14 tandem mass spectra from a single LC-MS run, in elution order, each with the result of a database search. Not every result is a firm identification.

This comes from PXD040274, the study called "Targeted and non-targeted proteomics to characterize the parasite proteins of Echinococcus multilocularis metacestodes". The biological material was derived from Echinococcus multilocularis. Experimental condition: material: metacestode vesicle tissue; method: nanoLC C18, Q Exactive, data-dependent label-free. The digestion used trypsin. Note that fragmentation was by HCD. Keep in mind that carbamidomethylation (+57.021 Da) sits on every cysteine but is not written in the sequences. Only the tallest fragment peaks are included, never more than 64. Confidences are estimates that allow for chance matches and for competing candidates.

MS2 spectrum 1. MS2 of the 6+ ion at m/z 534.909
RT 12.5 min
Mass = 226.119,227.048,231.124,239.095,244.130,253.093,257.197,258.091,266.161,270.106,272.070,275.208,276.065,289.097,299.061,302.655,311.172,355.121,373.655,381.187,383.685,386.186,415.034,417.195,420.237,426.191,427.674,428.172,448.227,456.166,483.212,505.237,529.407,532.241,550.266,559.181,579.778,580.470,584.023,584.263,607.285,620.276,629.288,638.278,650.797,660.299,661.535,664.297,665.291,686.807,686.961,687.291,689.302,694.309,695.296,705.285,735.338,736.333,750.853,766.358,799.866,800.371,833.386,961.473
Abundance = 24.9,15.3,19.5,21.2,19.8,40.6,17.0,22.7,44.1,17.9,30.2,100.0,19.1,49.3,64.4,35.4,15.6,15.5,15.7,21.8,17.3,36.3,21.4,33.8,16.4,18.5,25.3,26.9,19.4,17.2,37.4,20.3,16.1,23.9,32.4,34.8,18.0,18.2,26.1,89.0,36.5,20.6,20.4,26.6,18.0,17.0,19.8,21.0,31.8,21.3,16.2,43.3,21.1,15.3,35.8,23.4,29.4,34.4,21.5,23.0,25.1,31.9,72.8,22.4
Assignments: [(275.208, "y2 +KK"), (550.266, "y4 +CD"), (665.291, "y5 +D"), (736.333, "y6 +A"), (833.386, "y7 +P"), (417.195, "y7 2+"), (961.473, "y8 +K"), (607.285, "y10 2+ +HD"), (799.866, "y13 2+ +PCK"), (629.288, "y16 3+ +GTE"), (289.097, "b2 +CQ"), (660.299, "b12 2+"), (257.197, "y2-H2O"), (272.070, "b2-NH3"), (427.674, "b7-H2O 2+"), (428.172, "b7-NH3 2+"), (311.172, "PGVG internal"), (355.121, "GCH internal"), (381.187, "KHD internal"), (386.186, "PCK internal"), (420.237, "HKPG internal"), (426.191, "CHK internal"), (448.227, "PGVGH internal"), (456.166, "TGCH internal"), (483.212, "GCHK internal"), (559.181, "PADCD internal"), (800.371, "y13 2+ M+1")]
Proposed sequence: CQTGCHKPGVGHGTEPCKHDKPADCDKK
Estimated confidence: 90%
Modified residues: only the fixed ones | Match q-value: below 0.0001 | Protein: Expressed conserved protein (EmuJ_000108800, A0A087VYA2) | Protein positions: 30-57

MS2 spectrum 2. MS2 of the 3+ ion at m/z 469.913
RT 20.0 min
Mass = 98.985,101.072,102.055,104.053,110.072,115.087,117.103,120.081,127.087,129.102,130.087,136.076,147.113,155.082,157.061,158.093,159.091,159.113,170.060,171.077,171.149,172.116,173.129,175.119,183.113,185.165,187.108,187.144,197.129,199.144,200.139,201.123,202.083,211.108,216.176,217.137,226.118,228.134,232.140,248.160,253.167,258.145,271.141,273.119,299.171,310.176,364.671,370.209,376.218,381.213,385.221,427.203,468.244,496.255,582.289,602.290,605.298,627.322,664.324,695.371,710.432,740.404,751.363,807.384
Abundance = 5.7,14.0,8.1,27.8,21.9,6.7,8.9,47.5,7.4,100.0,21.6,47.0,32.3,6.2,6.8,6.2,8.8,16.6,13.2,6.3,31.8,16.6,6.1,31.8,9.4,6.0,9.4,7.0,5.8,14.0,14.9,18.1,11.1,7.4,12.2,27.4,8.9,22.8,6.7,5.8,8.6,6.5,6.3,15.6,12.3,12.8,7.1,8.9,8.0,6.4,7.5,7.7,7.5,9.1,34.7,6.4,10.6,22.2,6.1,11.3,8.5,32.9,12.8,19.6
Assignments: [(147.113, "y1 +K"), (310.176, "y2 +Y"), (381.213, "y3 +A"), (582.289, "y5 +SN"), (695.371, "y6 +I"), (228.134, "b2 +VQ"), (299.171, "b3 +A"), (370.209, "b4 +A"), (129.102, "y1-H2O"), (130.087, "y1-NH3"), (211.108, "b2-NH3"), (200.139, "a2"), (271.141, "QAA internal"), (273.119, "SNA internal"), (101.072, "immonium Q"), (136.076, "immonium Y")]
Proposed sequence: VQAAQNTISNAYK
Estimated confidence: 90%
Modified residues: none

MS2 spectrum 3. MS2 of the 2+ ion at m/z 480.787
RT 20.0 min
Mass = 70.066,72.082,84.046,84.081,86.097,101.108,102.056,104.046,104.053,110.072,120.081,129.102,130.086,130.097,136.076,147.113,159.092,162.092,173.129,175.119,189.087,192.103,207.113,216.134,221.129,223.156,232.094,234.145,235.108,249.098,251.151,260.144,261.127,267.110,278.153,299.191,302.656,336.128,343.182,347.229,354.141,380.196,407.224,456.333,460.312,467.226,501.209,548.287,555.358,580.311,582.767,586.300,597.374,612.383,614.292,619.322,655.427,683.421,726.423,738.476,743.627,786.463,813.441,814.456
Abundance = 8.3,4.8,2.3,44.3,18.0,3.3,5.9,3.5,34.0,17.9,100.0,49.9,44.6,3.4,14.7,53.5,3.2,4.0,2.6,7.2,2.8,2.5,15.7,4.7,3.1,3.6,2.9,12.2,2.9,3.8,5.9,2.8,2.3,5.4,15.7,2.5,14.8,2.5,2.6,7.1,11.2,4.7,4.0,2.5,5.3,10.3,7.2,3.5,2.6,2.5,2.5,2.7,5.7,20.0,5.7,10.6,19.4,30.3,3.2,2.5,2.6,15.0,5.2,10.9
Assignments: [(147.113, "y1 +K"), (278.153, "y2 +M"), (555.358, "b5"), (612.383, "b6 +G"), (683.421, "b7 +A"), (814.456, "b8 +M"), (129.102, "y1-H2O"), (130.086, "y1-NH3"), (260.144, "y2-H2O"), (261.127, "y2-NH3"), (655.427, "a7"), (786.463, "a8"), (84.081, "immonium K-NH3"), (86.097, "immonium L/I"), (101.108, "immonium K"), (104.053, "immonium M")]
Proposed sequence: RLTIAGAMK
Estimated confidence: 60%
Likely also present: FSEHILSK [z=2] - y2 234.145, b2 235.108, y3 347.229, y4 460.312, b4 501.209, y5 597.374, b5 614.292, y7 813.441

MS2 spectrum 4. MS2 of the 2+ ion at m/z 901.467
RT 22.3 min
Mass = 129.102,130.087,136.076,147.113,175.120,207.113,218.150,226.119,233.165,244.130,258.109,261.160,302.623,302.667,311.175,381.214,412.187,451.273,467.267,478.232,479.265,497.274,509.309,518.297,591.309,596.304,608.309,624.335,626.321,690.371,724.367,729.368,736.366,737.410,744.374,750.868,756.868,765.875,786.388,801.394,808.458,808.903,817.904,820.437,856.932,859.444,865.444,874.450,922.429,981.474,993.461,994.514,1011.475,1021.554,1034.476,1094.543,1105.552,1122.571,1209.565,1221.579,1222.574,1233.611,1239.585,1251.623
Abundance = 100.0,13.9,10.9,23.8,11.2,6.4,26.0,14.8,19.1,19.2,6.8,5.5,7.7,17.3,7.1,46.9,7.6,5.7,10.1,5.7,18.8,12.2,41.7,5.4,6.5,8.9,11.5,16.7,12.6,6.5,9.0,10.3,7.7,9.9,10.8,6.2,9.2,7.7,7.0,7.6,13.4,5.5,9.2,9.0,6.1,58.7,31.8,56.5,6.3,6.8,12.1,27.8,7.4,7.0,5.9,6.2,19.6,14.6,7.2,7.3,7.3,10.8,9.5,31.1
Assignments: nothing assigned
Proposed sequence: not identified

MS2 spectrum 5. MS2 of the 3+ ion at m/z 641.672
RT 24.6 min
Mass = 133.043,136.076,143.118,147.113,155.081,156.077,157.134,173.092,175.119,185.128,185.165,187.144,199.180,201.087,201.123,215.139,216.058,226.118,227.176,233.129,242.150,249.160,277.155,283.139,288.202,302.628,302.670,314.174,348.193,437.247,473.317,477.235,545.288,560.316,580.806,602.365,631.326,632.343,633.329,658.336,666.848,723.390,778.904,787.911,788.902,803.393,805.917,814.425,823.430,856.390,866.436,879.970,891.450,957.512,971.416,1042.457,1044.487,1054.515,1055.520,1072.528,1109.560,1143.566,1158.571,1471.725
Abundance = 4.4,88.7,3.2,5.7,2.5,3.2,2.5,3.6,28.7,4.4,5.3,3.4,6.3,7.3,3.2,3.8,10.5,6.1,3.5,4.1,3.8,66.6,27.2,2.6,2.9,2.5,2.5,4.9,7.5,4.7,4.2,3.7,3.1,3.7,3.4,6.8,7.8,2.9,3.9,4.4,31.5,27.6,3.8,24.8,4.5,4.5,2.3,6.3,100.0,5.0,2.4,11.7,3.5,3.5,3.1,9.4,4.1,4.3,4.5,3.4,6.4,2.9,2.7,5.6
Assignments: [(175.119, "y1 +R"), (473.317, "y4 +VAK"), (602.365, "y5 +E"), (437.247, "y7 2+ +RD"), (545.288, "y9 2+ +SE"), (580.806, "y10 2+ +A"), (631.326, "y11 2+ +T"), (666.848, "y12 2+ +A"), (723.390, "y13 2+ +I"), (787.911, "y14 2+ +E"), (823.430, "y15 2+ +A"), (879.970, "y16 2+ +L"), (277.155, "b2 +YL"), (348.193, "b3 +A"), (477.235, "b4 +E"), (1143.566, "y10-NH3"), (658.336, "y12-NH3 2+"), (778.904, "y14-H2O 2+"), (814.425, "y15-H2O 2+"), (249.160, "a2"), (155.081, "AT-H2O internal"), (157.134, "LA-CO internal"), (173.092, "AT internal"), (185.128, "LA internal"), (201.087, "AE internal"), (314.174, "LAE internal"), (136.076, "immonium Y")]
Proposed sequence: YLAEIATASERDEVAKR at M+1
Estimated confidence: 90%
Modified residues: none

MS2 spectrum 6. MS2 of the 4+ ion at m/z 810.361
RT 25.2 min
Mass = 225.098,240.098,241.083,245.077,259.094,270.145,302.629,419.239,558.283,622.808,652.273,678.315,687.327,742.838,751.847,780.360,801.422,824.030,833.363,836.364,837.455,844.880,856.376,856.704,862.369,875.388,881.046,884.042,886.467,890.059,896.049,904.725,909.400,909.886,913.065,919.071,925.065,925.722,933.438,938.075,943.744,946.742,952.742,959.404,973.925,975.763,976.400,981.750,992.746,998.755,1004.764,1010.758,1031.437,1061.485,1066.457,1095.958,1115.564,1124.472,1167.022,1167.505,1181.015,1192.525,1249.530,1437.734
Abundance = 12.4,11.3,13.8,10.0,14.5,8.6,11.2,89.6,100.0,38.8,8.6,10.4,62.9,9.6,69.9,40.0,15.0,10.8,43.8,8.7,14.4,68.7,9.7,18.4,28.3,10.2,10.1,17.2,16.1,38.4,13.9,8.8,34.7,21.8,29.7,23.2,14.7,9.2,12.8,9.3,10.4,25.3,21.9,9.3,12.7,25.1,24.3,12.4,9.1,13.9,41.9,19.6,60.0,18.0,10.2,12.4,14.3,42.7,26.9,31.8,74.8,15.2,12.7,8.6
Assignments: nothing assigned
Proposed sequence: unassigned

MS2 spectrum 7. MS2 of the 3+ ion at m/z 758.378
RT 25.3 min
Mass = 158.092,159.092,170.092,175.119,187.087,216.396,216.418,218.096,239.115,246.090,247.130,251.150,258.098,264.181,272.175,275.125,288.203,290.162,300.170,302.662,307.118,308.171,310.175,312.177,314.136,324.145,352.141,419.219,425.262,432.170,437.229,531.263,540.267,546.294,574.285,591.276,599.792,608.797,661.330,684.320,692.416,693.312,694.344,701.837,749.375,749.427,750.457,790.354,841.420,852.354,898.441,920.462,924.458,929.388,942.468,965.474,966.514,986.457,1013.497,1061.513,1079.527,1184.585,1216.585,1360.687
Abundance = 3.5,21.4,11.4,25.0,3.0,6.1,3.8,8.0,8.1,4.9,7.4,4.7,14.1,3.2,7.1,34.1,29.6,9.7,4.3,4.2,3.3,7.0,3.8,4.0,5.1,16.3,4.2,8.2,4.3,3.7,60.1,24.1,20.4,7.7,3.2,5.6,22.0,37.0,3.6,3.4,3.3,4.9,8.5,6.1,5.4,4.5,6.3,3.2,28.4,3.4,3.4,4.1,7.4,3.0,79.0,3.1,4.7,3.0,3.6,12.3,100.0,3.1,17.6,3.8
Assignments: nothing assigned
Proposed sequence: no reliable match

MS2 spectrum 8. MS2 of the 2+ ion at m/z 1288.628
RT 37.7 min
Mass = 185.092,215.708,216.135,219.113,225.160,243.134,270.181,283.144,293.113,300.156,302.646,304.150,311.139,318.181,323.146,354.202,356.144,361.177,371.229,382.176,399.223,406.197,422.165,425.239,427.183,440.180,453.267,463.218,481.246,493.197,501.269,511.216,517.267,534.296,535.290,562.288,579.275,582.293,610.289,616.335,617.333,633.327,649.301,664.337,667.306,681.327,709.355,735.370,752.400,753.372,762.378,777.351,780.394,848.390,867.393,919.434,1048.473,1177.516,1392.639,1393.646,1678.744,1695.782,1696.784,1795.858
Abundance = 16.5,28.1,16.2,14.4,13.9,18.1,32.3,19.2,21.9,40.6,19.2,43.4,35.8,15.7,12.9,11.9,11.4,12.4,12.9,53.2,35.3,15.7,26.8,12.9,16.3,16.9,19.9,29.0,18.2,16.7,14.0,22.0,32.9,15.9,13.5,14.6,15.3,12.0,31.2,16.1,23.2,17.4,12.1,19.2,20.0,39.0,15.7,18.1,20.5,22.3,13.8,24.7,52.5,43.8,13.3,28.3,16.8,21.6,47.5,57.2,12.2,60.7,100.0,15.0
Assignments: nothing assigned
Proposed sequence: not identified

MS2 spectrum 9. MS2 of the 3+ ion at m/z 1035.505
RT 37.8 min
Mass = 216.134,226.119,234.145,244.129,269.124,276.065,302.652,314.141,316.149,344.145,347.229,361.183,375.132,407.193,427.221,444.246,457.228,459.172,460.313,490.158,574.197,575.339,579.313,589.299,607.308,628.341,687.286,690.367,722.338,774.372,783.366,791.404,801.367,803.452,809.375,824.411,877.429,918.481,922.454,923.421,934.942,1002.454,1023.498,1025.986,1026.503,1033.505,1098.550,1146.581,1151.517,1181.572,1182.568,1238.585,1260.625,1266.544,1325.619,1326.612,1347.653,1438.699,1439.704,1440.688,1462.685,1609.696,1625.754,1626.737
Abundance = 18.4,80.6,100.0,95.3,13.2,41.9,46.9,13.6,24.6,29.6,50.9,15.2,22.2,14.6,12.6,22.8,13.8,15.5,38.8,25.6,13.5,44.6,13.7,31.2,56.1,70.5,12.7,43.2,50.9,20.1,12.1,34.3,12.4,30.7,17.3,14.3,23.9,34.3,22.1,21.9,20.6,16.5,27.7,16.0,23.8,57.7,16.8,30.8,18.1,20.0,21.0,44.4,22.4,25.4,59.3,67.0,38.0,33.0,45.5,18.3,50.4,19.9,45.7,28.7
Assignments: nothing assigned
Proposed sequence: no reliable match

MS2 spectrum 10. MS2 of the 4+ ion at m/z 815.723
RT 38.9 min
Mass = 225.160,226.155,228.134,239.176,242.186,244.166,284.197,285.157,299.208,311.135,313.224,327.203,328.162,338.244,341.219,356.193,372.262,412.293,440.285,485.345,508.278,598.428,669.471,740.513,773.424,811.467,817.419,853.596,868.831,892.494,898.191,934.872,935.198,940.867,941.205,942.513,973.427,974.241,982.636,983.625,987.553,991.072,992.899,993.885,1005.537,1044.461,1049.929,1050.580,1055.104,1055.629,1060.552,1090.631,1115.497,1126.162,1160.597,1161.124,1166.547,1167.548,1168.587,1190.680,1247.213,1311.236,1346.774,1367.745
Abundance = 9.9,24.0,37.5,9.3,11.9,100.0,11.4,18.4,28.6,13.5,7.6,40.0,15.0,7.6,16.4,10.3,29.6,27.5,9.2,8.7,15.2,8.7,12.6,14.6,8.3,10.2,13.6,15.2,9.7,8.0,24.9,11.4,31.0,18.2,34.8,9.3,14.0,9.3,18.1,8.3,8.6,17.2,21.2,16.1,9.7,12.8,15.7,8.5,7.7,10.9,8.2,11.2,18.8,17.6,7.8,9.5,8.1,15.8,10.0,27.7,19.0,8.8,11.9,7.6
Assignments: nothing assigned
Proposed sequence: no reliable match

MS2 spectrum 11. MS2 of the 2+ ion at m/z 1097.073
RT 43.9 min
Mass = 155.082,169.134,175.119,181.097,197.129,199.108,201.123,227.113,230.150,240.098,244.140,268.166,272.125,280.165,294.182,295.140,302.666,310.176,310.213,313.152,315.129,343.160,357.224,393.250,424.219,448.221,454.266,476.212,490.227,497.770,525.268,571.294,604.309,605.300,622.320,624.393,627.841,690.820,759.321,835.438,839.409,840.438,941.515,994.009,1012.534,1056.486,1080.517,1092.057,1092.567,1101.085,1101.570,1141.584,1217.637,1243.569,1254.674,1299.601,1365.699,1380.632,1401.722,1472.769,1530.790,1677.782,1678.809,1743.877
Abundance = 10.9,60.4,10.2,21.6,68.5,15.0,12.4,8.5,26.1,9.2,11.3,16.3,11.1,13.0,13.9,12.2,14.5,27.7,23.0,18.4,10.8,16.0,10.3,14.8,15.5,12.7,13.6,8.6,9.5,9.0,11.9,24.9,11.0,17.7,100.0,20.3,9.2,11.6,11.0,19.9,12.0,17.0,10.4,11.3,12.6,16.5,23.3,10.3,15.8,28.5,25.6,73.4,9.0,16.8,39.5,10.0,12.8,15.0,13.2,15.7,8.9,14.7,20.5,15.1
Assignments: nothing assigned
Proposed sequence: no confident match

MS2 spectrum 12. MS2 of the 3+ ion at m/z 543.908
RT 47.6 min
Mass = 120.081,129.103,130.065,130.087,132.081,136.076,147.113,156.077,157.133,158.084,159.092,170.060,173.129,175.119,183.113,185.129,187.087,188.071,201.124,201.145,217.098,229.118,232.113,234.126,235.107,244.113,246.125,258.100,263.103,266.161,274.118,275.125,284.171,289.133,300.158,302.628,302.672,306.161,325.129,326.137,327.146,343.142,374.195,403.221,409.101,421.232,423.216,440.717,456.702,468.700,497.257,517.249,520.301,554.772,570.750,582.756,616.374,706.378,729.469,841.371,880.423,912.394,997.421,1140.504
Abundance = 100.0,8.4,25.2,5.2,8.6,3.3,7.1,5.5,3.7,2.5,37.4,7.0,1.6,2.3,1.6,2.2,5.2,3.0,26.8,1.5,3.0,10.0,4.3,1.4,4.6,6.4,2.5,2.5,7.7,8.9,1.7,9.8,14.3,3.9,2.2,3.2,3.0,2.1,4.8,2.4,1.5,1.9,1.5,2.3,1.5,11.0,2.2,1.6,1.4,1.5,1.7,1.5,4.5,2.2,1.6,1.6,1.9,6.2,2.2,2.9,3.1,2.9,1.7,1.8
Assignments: nothing assigned
Proposed sequence: unknown

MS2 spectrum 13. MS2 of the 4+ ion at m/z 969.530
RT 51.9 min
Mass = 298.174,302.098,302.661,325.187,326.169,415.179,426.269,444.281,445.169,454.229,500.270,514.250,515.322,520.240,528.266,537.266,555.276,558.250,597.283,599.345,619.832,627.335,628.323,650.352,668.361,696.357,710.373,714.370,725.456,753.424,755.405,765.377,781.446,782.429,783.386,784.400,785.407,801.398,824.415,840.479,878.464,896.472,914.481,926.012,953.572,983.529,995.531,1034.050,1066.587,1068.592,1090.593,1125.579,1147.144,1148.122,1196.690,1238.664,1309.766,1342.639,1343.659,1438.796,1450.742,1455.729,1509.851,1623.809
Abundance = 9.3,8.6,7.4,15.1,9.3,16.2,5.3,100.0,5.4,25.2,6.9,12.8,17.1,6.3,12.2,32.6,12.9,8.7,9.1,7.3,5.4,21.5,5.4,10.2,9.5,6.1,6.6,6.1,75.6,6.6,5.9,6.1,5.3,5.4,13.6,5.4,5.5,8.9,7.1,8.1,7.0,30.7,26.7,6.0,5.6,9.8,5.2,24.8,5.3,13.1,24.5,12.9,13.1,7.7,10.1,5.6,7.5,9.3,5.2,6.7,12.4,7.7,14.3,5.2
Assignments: nothing assigned
Proposed sequence: none found

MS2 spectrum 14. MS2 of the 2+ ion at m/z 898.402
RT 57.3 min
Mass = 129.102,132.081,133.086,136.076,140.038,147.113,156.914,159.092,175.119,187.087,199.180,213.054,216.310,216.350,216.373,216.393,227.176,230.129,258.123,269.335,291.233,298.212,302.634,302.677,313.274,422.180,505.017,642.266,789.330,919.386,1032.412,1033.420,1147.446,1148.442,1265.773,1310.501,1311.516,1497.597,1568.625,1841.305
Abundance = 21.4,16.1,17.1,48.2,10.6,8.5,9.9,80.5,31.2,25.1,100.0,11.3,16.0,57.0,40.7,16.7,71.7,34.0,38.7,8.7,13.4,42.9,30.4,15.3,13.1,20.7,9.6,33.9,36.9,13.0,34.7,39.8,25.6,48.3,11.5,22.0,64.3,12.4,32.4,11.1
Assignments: nothing assigned
Proposed sequence: not identified
A peptide near this m/z would explain some peaks: LIAWYDNEFGYSCR [z=2] - y1 175.119, b2 227.176, b3 298.212, y3 422.180, y5 642.266, y6 789.330, y9 1147.446